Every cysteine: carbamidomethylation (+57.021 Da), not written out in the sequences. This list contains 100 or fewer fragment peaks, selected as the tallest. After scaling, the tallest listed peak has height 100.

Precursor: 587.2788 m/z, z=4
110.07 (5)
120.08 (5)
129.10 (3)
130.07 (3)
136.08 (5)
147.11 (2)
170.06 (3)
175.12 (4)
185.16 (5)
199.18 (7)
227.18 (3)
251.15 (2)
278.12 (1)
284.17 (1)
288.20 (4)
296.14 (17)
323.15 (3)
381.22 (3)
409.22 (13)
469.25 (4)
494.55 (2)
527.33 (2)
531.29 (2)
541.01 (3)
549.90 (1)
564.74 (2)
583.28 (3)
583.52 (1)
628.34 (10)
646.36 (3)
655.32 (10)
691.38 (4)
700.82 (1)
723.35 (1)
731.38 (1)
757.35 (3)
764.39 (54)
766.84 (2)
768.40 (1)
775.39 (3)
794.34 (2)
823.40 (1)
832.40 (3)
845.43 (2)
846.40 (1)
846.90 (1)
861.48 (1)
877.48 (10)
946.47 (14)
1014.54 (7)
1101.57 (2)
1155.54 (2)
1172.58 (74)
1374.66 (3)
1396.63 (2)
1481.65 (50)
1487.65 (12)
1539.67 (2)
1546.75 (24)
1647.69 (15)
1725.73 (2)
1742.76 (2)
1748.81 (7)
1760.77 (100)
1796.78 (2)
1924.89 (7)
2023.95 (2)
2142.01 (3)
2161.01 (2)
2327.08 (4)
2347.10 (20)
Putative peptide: unknown

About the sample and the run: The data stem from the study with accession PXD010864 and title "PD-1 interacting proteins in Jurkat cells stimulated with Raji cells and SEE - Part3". The sample analysed here came from Homo sapiens. Recorded for this sample: strain: Jurkat T cells with Raji B cells; material: cell lysate; extract: Strep-Tactin affinity purification of PD-1 complexes. Digestion was done with trypsin. Instrument: Orbitrap Fusion Lumos. Processing: isotope clusters collapsed and converted to charge 1; other peaks left as measured.